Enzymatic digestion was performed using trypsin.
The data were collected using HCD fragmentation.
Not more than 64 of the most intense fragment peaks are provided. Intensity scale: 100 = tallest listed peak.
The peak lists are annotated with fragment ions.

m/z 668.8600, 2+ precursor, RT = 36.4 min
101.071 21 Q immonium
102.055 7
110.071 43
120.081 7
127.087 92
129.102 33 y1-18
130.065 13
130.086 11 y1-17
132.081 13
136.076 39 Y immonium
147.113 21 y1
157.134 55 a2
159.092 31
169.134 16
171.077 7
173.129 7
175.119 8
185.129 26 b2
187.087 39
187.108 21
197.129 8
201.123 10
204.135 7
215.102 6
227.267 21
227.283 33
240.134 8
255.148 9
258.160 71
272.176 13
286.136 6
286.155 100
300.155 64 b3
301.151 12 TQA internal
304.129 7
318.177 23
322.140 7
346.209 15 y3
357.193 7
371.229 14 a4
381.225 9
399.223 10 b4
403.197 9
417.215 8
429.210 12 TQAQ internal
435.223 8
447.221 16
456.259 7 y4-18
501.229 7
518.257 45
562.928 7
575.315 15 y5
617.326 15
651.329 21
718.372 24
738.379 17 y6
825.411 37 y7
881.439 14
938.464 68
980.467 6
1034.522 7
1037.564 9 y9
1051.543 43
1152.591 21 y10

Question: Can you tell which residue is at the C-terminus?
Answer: K, lysine.

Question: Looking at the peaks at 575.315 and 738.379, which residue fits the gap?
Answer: Difference 163.064, in line with tyrosine (Y) (residue mass 163.063).

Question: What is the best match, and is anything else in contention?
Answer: AIDVLSYTQAQK
How sure: high, 99%

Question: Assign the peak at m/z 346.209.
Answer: m/z 346.209: y3, the last 3 residues (AQK), charge 1+.

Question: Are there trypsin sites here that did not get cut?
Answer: It has none.

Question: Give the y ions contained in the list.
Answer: y1, y3, y5, y6, y7, y9 and y10.

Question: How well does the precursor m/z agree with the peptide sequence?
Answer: The mass error is +1.5 ppm, as the calculated m/z is 668.8590.